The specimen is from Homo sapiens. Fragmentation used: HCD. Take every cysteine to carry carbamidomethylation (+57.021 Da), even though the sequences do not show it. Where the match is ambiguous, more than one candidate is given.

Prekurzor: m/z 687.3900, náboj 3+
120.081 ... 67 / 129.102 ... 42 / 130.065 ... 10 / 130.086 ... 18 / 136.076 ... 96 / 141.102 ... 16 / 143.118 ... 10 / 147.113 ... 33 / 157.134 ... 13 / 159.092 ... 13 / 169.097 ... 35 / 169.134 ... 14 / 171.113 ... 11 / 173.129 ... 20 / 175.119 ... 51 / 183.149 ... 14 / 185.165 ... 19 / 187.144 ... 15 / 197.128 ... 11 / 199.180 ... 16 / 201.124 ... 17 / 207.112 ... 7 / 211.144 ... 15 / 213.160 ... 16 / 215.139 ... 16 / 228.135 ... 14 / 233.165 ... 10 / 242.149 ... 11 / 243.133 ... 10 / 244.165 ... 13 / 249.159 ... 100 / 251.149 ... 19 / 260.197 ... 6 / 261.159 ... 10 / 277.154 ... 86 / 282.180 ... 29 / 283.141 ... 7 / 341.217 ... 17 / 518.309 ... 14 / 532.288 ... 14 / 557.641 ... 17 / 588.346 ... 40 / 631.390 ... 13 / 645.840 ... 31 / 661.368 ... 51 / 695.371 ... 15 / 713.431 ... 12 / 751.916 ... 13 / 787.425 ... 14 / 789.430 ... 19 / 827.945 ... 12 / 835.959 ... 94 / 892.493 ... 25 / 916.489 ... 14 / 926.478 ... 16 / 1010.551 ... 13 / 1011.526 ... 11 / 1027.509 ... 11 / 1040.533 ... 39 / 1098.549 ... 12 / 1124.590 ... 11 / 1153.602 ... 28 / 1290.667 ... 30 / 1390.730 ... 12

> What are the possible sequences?
YLLPAIVHINHQPFLER - 90%

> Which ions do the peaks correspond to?
immonium F (120.081), immonium Y (136.076), PA-CO internal (141.102), PA internal (169.097), y1 (175.119), LP-CO internal (183.149), IV-CO internal (185.165), LP internal (211.144), IV internal (213.160), LE-CO internal (215.139), IN internal (228.135), FL-CO internal (233.165), LE internal (243.133), a2 (249.159), HI internal (251.149), FL internal (261.159), b2 (277.154), LPA internal (282.180), PAIVH internal (518.309), y14+++ (557.641), PAIVHI internal (631.390), y10++ (645.840), y5 (661.368), y11++ (695.371), y12++ (751.916), y13++ (787.425), y6 (789.430), y14++ (835.959), y15++ (892.493), y7 (926.478), y8 (1040.533), y9 (1153.602), y10 (1290.667)